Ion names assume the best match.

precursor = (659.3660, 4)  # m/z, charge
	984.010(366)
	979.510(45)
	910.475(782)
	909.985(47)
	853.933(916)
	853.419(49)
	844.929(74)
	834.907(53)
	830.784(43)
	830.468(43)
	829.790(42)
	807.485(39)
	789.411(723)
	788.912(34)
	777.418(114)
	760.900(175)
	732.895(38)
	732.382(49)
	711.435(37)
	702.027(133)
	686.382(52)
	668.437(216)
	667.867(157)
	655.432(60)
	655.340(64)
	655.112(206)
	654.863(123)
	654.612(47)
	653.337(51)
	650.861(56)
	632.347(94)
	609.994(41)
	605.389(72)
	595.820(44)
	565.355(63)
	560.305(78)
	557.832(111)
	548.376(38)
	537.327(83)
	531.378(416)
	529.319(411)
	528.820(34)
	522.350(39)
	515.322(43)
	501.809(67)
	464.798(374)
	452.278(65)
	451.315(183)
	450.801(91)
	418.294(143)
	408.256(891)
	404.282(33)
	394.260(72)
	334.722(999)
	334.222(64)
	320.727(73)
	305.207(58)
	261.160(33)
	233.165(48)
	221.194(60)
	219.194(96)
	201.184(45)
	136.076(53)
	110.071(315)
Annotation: 110.071 immonium H, 233.165 internal FL-CO, 261.160 internal FL, 334.722 b3^2, 408.256 b4^2, 418.294 b1, 451.315 y1, 464.798 b5^2, 529.319 b6^2, 531.378 b2, 557.832 b7^2, 565.355 y2, 609.994 b15^3, 632.347 y9^2, 650.861 b9^2, 654.863 p-H2O^4, 655.112 p-NH3^4, 667.867 y10^2, 668.437 b3, 686.382 b10^2, 702.027 y17^3, 732.382 y11^2, 760.900 y12^2, 789.411 y13^2, 807.485 y4, 844.929 y14-H2O^2, 853.933 y14^2, 910.475 y15^2, 984.010 y16^2
Sequence: (itraq8)-LLHFLEGGEAGARGDEINK(itraq8) [0.99]
Calculated monoisotopic mass: 2633.4387 Da
Mass error: -1.4 ppm
Bond coverage: 13 of 18
Protein's organism: Phaeodactylum tricornutum
Observed mass: 2633.435 Da
Residues the ladder does not order: G11-D15, E16-I17

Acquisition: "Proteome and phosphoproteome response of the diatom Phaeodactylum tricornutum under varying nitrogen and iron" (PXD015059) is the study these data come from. The sample under study is from Phaeodactylum tricornutum. Experimental condition: material: cells. The proteins were cleaved with trypsin. The mass spectrometer was LTQ Orbitrap Velos.